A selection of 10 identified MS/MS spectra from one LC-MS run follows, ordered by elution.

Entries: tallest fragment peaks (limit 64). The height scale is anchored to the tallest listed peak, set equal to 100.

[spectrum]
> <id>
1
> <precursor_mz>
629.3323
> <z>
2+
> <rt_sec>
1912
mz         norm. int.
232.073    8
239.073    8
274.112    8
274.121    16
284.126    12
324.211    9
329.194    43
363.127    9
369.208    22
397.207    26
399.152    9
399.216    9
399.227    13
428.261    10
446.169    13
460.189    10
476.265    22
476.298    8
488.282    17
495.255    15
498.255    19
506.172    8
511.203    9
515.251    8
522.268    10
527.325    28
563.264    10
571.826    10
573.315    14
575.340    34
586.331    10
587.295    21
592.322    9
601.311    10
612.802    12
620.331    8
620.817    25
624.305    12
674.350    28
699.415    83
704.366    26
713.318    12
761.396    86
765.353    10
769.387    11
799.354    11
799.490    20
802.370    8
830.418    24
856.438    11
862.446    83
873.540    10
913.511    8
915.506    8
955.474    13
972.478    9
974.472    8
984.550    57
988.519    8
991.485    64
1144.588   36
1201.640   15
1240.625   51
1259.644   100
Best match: LC[+57.0215]ADVATVVPGR - 99%
Peak identities: 329.194 -> y3, 428.261 -> y4, 527.325 -> y5, 699.415 -> y7, 913.511 -> y9, 984.550 -> y10, 1144.588 -> y11, 274.121 -> b2, 460.189 -> b4, 830.418 -> b8, 713.318 -> b7-H2O, 620.331 -> prec-H2O^2+, 620.817 -> prec-NH3^2+, 446.169 -> int(C[+57.0215]ADV)

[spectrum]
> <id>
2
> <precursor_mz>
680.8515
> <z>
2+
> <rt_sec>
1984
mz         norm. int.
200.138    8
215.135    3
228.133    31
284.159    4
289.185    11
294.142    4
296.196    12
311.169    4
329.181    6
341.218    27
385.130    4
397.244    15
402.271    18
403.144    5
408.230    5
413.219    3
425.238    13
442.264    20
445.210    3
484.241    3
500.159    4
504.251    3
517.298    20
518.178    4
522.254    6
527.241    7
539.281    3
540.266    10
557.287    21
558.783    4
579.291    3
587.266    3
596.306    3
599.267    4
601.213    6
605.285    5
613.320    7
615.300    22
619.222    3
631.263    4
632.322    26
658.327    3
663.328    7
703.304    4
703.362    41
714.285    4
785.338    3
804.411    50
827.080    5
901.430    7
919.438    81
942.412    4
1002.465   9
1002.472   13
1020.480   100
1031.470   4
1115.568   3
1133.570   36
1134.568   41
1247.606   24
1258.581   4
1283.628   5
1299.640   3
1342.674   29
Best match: INLTDTADDIAAK - 99%
Peak identities: 289.185 -> y3, 402.271 -> y4, 517.298 -> y5, 632.322 -> y6, 703.362 -> y7, 804.411 -> y8, 919.438 -> y9, 1020.480 -> y10, 1133.570 -> y11, 1247.606 -> y12, 228.133 -> b2, 341.218 -> b3, 442.264 -> b4, 557.287 -> b5, 615.300 -> y6-NH3, 901.430 -> y9-H2O, 1002.472 -> y10-H2O, 1115.568 -> y11-H2O, 558.783 -> y11-NH3^2+, 425.238 -> b4-NH3, 539.281 -> b5-H2O, 540.266 -> b5-NH3, 942.412 -> b9-NH3, 200.138 -> a2, 311.169 -> int(NLT-H2O), 329.181 -> int(NLT), 403.144 -> int(DTAD), 1134.568 -> y11 13C

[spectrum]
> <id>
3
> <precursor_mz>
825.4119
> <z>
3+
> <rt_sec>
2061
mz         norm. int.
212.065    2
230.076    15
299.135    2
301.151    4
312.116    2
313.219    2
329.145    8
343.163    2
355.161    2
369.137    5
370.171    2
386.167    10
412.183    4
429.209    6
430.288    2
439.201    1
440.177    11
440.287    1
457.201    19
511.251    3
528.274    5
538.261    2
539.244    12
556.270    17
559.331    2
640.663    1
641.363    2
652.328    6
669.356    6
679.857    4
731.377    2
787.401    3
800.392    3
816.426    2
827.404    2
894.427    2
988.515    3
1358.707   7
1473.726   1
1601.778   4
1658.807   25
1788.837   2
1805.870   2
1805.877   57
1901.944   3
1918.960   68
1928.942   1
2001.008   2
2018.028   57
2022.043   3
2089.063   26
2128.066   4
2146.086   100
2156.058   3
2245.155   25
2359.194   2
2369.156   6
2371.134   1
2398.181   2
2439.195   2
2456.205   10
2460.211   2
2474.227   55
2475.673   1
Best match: DNVGAVIFGQDQEIKEGDEVRR - 99%
Peak identities: 430.288 -> y3, 559.331 -> y4, 731.377 -> y6, 988.515 -> y8, 1358.707 -> y11, 679.857 -> y11^2+, 1473.726 -> y12, 1601.778 -> y13, 1658.807 -> y14, 1805.877 -> y15, 1918.960 -> y16, 2018.028 -> y17, 2089.063 -> y18, 2146.086 -> y19, 2245.155 -> y20, 2359.194 -> y21, 230.076 -> b2, 329.145 -> b3, 386.167 -> b4, 457.201 -> b5, 556.270 -> b6, 669.356 -> b7, 816.426 -> b8, 1788.837 -> y15-NH3, 894.427 -> y15-H2O^2+, 1901.944 -> y16-NH3, 2001.008 -> y17-NH3, 2128.066 -> y19-H2O, 212.065 -> b2-H2O, 312.116 -> b3-NH3, 369.137 -> b4-NH3, 440.177 -> b5-NH3, 538.261 -> b6-H2O, 539.244 -> b6-NH3, 652.328 -> b7-NH3, 301.151 -> a3, 429.209 -> a5, 528.274 -> a6, 641.363 -> a7, 2474.227 -> prec

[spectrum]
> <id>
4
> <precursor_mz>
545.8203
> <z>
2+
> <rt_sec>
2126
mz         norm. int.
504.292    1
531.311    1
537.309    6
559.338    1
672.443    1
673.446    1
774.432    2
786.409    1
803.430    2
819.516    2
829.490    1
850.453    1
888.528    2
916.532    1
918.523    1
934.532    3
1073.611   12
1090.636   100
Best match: RDFLISALR - 90%
Peak identities: 672.443 -> y6, 819.516 -> y7, 934.532 -> y8, 803.430 -> b7, 916.532 -> b8, 786.409 -> b7-NH3, 888.528 -> a8, 537.309 -> prec-NH3^2+, 1090.636 -> prec

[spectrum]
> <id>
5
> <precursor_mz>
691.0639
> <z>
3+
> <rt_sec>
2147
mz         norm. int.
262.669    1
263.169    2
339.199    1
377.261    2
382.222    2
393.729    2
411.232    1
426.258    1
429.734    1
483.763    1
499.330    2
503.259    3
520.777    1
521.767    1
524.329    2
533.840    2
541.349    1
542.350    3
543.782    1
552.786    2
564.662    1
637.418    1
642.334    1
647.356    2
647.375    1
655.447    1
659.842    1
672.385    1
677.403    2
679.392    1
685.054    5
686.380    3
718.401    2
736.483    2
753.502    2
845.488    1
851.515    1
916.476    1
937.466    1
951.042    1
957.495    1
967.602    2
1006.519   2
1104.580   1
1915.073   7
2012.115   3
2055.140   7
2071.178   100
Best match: RPGAPPAATGEVVDVLPLRR - 90%
Peak identities: 541.349 -> y4, 753.502 -> y6, 377.261 -> y6^2+, 967.602 -> y8, 533.840 -> y9^2+, 677.403 -> y12^2+, 845.488 -> y16^2+, 1915.073 -> y19, 382.222 -> b4, 647.356 -> b7, 718.401 -> b8, 503.259 -> b11^2+, 1104.580 -> b12, 552.786 -> b12^2+, 659.842 -> b14^2+, 524.329 -> y4-NH3, 262.669 -> y4-NH3^2+, 637.418 -> y5-NH3, 736.483 -> y6-NH3, 851.515 -> y7-NH3, 426.258 -> y7-NH3^2+, 429.734 -> b10-H2O^2+, 543.782 -> b12-H2O^2+, 685.054 -> prec-H2O^3+, 2071.178 -> prec

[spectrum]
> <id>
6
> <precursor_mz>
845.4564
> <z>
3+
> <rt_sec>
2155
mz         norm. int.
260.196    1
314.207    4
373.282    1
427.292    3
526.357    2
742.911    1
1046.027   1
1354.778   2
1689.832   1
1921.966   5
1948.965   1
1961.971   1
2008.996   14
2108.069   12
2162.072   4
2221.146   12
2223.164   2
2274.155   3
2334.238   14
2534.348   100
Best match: TVIIVSGHDEEVRGEGAQAAAALLK - 90%
Peak identities: 260.196 -> y2, 373.282 -> y3, 1354.778 -> y14, 1921.966 -> y19, 2008.996 -> y20, 2108.069 -> y21, 2221.146 -> y22, 2334.238 -> y23, 314.207 -> b3, 427.292 -> b4, 526.357 -> b5, 1948.965 -> b19, 1046.027 -> b21^2+, 2162.072 -> b22, 2534.348 -> prec

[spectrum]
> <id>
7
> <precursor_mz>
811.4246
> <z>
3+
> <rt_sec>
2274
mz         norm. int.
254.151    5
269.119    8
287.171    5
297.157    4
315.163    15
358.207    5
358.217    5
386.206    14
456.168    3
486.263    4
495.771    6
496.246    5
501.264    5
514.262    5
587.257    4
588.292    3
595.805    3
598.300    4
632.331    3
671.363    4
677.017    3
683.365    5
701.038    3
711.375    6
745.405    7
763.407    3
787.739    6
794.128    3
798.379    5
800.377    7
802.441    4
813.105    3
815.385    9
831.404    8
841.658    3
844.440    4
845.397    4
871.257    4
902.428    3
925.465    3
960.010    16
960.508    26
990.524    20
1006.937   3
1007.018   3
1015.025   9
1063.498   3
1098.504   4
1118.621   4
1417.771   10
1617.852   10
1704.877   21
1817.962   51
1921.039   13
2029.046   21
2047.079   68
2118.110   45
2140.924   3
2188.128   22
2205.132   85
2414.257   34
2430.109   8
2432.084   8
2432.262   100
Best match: AGVSAQTLSEADALKPTFNSLSPK - 90%
Peak identities: 990.524 -> y9, 495.771 -> y9^2+, 1118.621 -> y10, 1417.771 -> y13, 1617.852 -> y15, 1704.877 -> y16, 1817.962 -> y17, 960.010 -> y18^2+, 2047.079 -> y19, 2118.110 -> y20, 2205.132 -> y21, 315.163 -> b4, 386.206 -> b5, 514.262 -> b6, 844.440 -> y16-NH3^2+, 2029.046 -> y19-H2O, 1015.025 -> y19-H2O^2+, 2188.128 -> y21-NH3, 297.157 -> b4-H2O, 496.246 -> b6-H2O, 711.375 -> b8-NH3, 287.171 -> a4, 358.207 -> a5, 486.263 -> a6, 2432.262 -> prec, 960.508 -> y18^2+ 13C

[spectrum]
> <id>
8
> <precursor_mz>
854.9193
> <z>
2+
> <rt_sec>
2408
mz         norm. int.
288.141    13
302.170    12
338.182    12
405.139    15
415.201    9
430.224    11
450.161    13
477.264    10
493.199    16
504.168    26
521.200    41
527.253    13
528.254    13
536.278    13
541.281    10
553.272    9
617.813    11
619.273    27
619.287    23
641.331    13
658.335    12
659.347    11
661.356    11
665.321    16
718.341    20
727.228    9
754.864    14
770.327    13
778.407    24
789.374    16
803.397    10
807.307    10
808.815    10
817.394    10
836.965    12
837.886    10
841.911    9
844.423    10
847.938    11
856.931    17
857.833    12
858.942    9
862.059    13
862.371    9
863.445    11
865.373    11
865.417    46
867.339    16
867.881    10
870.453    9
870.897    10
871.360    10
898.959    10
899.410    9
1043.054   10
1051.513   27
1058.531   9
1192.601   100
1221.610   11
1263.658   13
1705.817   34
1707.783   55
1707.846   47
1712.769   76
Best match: LSTADGIWFVGGDQSR - 90%
Peak identities: 619.273 -> y6, 718.341 -> y7, 865.417 -> y8, 1051.513 -> y9, 1221.610 -> y11, 754.864 -> y14^2+, 302.170 -> b3, 658.335 -> b7, 844.423 -> b8, 789.374 -> y15-H2O^2+, 527.253 -> b6-H2O

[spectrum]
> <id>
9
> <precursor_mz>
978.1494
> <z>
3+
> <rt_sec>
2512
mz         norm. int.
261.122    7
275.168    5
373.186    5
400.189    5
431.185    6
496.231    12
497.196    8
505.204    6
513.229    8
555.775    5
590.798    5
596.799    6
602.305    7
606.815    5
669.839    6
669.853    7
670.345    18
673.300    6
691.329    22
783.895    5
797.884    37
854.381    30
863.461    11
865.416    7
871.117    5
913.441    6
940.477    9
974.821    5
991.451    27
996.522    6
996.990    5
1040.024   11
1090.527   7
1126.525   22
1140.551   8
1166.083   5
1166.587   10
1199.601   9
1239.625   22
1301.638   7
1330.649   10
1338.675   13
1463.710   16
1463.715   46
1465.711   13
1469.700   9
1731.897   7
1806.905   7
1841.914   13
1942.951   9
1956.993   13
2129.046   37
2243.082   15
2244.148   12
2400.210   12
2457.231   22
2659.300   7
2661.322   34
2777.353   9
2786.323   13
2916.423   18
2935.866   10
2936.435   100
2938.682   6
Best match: GVDGFGASLHNAIVMPYIVHYGTEEQK - 99%
Peak identities: 275.168 -> y2, 691.329 -> y6, 854.381 -> y7, 991.451 -> y8, 496.231 -> y8^2+, 1090.527 -> y9, 602.305 -> y10^2+, 1463.715 -> y12, 797.884 -> y13^2+, 1806.905 -> y15, 2129.046 -> y18, 2457.231 -> y22, 2661.322 -> y24, 1126.525 -> b12, 1239.625 -> b13, 1338.675 -> b14, 669.839 -> b14^2+, 1469.700 -> b15, 783.895 -> b16^2+, 865.416 -> b17^2+, 1040.024 -> b20^2+, 2400.210 -> b23, 2786.323 -> b26, 673.300 -> b8-H2O, 913.441 -> b18-NH3^2+, 261.122 -> int(PY)

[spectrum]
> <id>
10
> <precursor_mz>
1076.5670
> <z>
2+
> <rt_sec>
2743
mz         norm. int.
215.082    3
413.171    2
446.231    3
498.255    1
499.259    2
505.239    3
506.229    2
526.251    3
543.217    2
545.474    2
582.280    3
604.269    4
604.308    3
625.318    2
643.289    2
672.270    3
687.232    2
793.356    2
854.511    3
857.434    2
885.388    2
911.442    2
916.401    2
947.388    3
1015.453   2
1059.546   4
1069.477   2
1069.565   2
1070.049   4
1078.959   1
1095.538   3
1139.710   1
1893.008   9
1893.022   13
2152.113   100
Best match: C[+57.0215]VPDAELMVTAHALALELAK - 90%
Peak identities: 1893.008 -> y18, 543.217 -> b5, 672.270 -> b6, 916.401 -> b8, 1015.453 -> b9, 911.442 -> b17^2+, 2152.113 -> prec

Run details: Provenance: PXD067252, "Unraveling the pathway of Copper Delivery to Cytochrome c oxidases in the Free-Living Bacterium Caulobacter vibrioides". The biological material was derived from Caulobacter vibrioides NA1000. Sample details: strain: NA1000; material: whole cells. Protease for the digest: trypsin. The experiment used timsTOF Pro as its mass spectrometer.